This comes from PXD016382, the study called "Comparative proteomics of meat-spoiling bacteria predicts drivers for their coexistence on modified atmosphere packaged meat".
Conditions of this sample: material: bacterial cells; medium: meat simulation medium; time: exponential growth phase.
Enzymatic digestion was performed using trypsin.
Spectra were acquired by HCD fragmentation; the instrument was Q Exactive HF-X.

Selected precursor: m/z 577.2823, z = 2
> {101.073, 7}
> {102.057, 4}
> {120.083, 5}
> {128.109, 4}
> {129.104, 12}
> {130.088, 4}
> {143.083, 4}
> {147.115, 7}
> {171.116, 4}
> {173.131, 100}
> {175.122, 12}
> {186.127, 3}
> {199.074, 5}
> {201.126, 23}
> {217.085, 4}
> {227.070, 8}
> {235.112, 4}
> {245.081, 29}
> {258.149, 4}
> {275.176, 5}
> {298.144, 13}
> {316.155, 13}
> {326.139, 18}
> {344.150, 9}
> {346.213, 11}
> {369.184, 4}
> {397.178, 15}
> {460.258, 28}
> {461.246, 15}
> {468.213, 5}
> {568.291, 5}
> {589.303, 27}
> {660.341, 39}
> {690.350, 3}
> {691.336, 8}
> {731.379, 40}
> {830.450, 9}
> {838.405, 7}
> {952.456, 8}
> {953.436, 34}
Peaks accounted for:
147.115: y1
275.176: y2
346.213: y3
461.246: y4
691.336: y6
838.405: y7
953.436: y8
201.126: b2
316.155: b3
129.104: y1-H2O
130.088: y1-NH3
258.149: y2-NH3
468.213: y8-H2O²⁺
298.144: b3-H2O
173.131: a2
217.085: int EN[Deamidated]-CO
227.070: int EN[Deamidated]-H2O
245.081: int EN[Deamidated]
101.073: imm. Q
102.057: imm. E
120.083: imm. F
First choice: TVDFTEN[Deamidated]AQK [35%]
Observed mass: 1152.550 Da